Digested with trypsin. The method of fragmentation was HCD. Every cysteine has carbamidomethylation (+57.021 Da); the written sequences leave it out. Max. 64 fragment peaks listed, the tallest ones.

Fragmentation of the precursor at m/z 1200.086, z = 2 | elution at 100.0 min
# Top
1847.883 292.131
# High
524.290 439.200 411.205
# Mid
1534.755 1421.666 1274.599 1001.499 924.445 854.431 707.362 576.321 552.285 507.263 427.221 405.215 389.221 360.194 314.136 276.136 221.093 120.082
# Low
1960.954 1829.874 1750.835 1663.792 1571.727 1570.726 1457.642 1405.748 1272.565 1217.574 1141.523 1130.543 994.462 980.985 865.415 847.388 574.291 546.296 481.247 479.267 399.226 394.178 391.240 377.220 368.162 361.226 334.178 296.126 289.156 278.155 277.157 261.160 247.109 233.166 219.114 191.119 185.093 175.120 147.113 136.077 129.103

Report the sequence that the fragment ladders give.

The precursor is at m/z 1200.086, its charge is 2+, and its neutral mass is 2398.157 Da.

The y ladder begins at 19.018 (water plus a proton) and is read from the C-terminus:
y1 147.113: +128.095 = K
y2 278.155: +131.042 = M
y3 391.240: +113.085 = L/I
y5 576.321: +185.081 = a gap, perhaps A + N, or G + Q
y6 707.362: +131.041 = M
y7 854.431: +147.069 = F
y8 1001.499: +147.068 = F
y9 1130.543: +129.044 = E
y10 1217.574: +87.031 = S
y11 1274.599: +57.025 = G
y12 1421.666: +147.067 = F
y13 1534.755: +113.089 = L/I
y14 1663.792: +129.037 = E
y15 1750.835: +87.043 = S
y16 1847.883: +97.048 = P
y17 1960.954: +113.071 = L/I
From the last y ion to the intact peptide (MH+): 438.21 = a gap, not read here

b ions, from the N-terminus, starting at a proton (1.007):
b2 221.093: +220.086 = a gap, perhaps G + Y
b3 292.131: +71.038 = A
b4 439.200: +147.069 = F
b5 552.285: +113.085 = L/I
b 865.415: +313.130 = a gap, not read here

So far the sequence reads {220.086}AFLPSELFGSEFFM{185.081}LMK, with masses in place of the unread parts. Mass does not tell L from I, so L stands for either.

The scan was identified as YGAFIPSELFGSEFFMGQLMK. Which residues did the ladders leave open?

220.086: YG, 220.085 by calculation
185.081: GQ, 185.080 by calculation
The peptide's calculated mass is 2398.138 Da.

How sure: 0.99
Peaks accounted for:
m/z 120.08: immonium F
m/z 129.10: y1-H2O
m/z 136.08: immonium Y
m/z 147.11: y1
m/z 185.09: internal PS
m/z 191.12: internal AF-CO
m/z 219.11: internal AF
m/z 221.09: b2
m/z 233.17: internal FI-CO
m/z 261.16: internal FI
m/z 276.14: internal GAF
m/z 278.16: y2
m/z 292.13: b3
m/z 296.13: internal PSE-H2O
m/z 314.14: internal PSE
m/z 389.22: internal GAFI
m/z 391.24: y3
m/z 405.22: internal LFGS
m/z 411.21: a4
m/z 427.22: internal IPSE
m/z 439.20: b4
m/z 524.29: a5
m/z 552.29: b5
m/z 574.29: internal PSELF
m/z 576.32: y5
m/z 707.36: y6
m/z 854.43: y7
m/z 865.42: b8
m/z 924.45: y16²⁺
m/z 980.99: y17²⁺
m/z 1001.50: y8
m/z 1130.54: y9
m/z 1217.57: y10
m/z 1274.60: y11
m/z 1421.67: y12
m/z 1534.76: y13
m/z 1663.79: y14
m/z 1750.84: y15
m/z 1829.87: y16-H2O
m/z 1847.88: y16
m/z 1960.95: y17